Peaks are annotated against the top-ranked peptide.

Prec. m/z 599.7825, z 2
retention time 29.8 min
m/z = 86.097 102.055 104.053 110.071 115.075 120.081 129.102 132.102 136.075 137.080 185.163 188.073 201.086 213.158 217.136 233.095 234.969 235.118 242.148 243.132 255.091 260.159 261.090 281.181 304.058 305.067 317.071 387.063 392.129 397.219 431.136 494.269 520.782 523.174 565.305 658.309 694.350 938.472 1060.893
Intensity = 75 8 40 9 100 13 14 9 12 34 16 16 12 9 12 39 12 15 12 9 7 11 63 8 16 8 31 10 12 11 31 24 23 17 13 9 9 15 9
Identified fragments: 132.102 = y1+ +L; 260.159 = y2+ +Q; 397.219 = y3+ +H; 494.269 = y4+ +P; 565.305 = y5+ +A; 694.350 = y6+ +E; 938.472 = y8+ +ML; 261.090 = b2+ +ME; 392.129 = b3+ +M; 242.148 = y2-H2O+; 243.132 = y2-NH3+; 233.095 = a2+; 201.086 = internal-EA; 235.118 = internal-PH; 86.097 = imm. L/I; 102.055 = imm. E; 104.053 = imm. M; 110.071 = imm. H
Candidate: MEMLEAPHQL
ID confidence: confident
Precursor mass error: -1.5 ppm | Source protein: Retinoic acid receptor RXR-beta (RXRB, P28702) | Precursor neutral mass: 1197.550 Da | Residues the ladder does not order: M1-E2

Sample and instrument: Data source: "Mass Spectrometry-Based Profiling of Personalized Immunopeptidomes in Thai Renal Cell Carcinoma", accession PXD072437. The sample originates from Homo sapiens. The sample: material: kidney tumour tissue; clinical group: renal cell carcinoma; extract: HLA class I immunopeptides (W6/32 immunoprecipitation); fraction: 4. Proteolytic digestion was not part of the sample preparation. Instrument used: Q Exactive HF.